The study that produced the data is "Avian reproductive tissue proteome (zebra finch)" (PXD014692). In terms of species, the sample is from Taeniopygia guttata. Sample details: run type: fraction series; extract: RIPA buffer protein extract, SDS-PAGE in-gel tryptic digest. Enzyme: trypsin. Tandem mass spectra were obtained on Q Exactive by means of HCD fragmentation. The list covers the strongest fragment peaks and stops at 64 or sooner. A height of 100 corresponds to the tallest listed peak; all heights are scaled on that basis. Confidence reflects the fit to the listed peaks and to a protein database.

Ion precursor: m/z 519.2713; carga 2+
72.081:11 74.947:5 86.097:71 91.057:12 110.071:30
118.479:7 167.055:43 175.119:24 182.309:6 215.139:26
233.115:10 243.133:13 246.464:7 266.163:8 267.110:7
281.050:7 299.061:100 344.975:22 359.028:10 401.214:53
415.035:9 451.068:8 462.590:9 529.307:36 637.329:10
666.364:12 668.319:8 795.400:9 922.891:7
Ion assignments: 175.119 -> y1 +R; 401.214 -> y3 +PE; 529.307 -> y4 +K; 666.364 -> y5 +H; 795.400 -> y6 +E; 243.133 -> b2 +LE; 637.329 -> b5 +EHK; 215.139 -> a2; 267.110 -> int EH; 86.097 -> imm(L/I); 110.071 -> imm(H)
Interpretation: LEEHKPER
Certainty: 0.99
PTMs: none; Elemental formula: C44H72N14O15; Precursor mass error: -2.0 ppm; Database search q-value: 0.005; Species: Taeniopygia guttata; Cleavage: one end was not made by the enzyme